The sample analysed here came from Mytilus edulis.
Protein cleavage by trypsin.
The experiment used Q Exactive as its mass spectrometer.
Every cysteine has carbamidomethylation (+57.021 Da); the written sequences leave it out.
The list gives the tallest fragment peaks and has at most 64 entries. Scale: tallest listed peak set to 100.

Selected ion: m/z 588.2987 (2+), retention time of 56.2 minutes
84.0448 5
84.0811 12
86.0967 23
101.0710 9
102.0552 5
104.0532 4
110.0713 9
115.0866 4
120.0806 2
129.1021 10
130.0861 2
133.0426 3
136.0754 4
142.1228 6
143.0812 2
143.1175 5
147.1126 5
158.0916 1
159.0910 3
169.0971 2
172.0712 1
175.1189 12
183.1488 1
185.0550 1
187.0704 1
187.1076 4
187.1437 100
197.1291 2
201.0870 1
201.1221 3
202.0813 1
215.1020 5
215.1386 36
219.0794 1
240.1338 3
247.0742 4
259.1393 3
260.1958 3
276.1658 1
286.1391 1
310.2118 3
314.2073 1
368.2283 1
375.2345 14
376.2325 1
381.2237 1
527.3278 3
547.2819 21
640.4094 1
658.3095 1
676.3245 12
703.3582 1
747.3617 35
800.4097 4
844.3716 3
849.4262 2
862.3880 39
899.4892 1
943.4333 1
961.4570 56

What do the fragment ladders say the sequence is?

Precursor m/z 588.2987 at 2+ works out to 1174.583 Da neutral mass.

y series, read from the C-terminus, starting from water plus a proton (19.018):
y1 175.1189: +156.1011 = R
y2 276.1658: +101.0469 = T
y3 375.2345: +99.0687 = V
y5 547.2819: +172.0474 = a mass that would fit D + G
y6 676.3245: +129.0426 = E
y7 747.3617: +71.0372 = A
y8 862.3880: +115.0263 = D
y9 961.4570: +99.0690 = V
Final y -> MH+: 214.13 = a mass that would fit L/I + T

b series (read from the N-terminus; start 1.007, a proton):
b2 215.1386: +214.1313 = a mass that would fit L/I + T
b3 314.2073: +99.0687 = V

That gives <gap 214.1313>VDAE<gap 172.0474>VTR; these steps do not settle the rest.

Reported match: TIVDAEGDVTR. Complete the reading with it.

214.1313 Da is TI, whose residues add up to 214.132.
172.0474 Da is GD, whose residues add up to 172.048.
The peptide's calculated mass is 1174.583 Da.

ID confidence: 99%
Fragment matches: immonium E-H2O 84.04, immonium L/I 86.10, immonium E 102.06, y1-NH3 158.09, y1 175.12, internal DA 187.07, internal VD-CO 187.11, a2 187.14, b2-H2O 197.13, internal AE 201.09, internal VT 201.12, internal VD 215.10, b2 215.14, y2-NH3 259.14, y2 276.17, internal VDA 286.14, b3 314.21, y3 375.23, y5 547.28, y6-H2O 658.31, y6 676.32, y7 747.36, y8-H2O 844.37, y8 862.39, y9 961.46